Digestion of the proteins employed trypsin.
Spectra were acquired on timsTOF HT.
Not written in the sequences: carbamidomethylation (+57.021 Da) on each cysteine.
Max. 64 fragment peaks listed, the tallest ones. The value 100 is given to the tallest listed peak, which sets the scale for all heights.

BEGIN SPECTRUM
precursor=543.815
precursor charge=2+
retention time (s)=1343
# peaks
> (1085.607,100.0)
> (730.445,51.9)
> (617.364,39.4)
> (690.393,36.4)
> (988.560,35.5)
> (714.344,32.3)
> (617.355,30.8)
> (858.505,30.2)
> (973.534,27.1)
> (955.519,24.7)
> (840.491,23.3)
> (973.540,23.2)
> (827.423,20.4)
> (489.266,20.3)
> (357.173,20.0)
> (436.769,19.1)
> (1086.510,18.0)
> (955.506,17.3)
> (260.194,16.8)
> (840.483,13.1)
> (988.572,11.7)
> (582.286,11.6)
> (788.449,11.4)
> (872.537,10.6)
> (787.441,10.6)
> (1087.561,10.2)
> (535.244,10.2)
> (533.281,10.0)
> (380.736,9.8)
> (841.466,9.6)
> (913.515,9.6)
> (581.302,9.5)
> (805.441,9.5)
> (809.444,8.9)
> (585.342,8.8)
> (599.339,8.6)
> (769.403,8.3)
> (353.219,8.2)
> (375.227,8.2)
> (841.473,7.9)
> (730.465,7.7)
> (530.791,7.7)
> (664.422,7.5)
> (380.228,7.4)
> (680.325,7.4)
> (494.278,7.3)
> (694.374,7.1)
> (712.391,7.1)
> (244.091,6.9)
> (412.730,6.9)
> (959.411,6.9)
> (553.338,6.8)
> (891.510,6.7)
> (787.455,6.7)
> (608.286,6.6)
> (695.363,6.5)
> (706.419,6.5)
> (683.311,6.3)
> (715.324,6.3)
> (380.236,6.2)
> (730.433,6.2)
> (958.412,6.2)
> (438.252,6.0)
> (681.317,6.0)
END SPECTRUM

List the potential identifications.
LDQIKNDLK, 99%

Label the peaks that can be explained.
* 730.45 = y6
* 617.36 = y5
* 858.51 = y7
* 973.53 = y8
* 955.52 = y8-H2O
* 840.49 = y7-H2O
* 827.42 = b7
* 489.27 = y4
* 357.17 = b3
* 260.19 = y2
* 375.23 = y3
* 841.47 = y7-NH3
* 712.39 = b6
* 695.36 = b6-NH3

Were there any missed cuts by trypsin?
Cleavage was missed after K5, for a total of 1.

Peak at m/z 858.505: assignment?
What appears at m/z 858.505 is y7, namely the last 7 residues (QIKNDLK), charge 1+.

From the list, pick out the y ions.
y2, y3, y4, y5, y6, y7 and y8.

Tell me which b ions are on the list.
b3, b6 and b7.